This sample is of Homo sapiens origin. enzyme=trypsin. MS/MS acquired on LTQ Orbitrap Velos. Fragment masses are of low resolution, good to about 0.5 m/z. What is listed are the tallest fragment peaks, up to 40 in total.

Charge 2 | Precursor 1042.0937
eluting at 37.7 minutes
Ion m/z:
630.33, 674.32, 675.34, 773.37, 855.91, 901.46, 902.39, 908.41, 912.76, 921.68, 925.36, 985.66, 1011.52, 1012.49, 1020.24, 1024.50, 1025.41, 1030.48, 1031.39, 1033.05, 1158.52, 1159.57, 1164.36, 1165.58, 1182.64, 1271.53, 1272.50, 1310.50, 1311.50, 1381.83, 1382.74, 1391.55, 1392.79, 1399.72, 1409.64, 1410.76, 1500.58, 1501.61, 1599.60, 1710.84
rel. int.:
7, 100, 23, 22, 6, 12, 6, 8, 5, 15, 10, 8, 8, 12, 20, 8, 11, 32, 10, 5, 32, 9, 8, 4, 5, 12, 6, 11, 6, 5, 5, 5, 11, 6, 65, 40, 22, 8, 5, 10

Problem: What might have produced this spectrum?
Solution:
* LKNQVTQLKEQVPGFTPR (confidence 99%)

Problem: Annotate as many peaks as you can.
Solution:
- y6, 674.32
- y7, 773.37
- y8, 901.46
- y9, 1030.48
- y10, 1158.52
- y11, 1271.53
- y12, 1399.72
- y13, 1500.58
- y14, 1599.60
- y16^2, 921.68
- y17^2, 985.66
- b8, 925.36
- b10, 1182.64
- b11, 1310.50
- b12, 1409.64
- b15, 1710.84
- y9-H2O, 1012.49
- b8-NH3, 908.41
- b12-H2O, 1391.55
- b12-NH3, 1392.79
- precursor-H2O^2, 1033.05
- y6 13C, 675.34
- y8 13C, 902.39
- y9 13C, 1031.39
- y10 13C, 1159.57
- y11 13C, 1272.50
- b11 13C, 1311.50
- b12 13C, 1410.76
- y13 13C, 1501.61

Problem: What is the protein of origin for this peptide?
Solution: C-1-tetrahydrofolate synthase, cytoplasmic (MTHFD1, P11586), residues 20 to 37.

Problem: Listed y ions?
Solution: y6, y7, y8, y9, y10, y11, y12, y13, y14, y16 and y17.

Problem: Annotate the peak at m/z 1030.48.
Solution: The peak at m/z 1030.48 belongs to y9, i.e. the last 9 residues (EQVPGFTPR), charge 1+.

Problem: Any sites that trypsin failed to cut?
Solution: 2, on the C-terminal side of K2 and K9.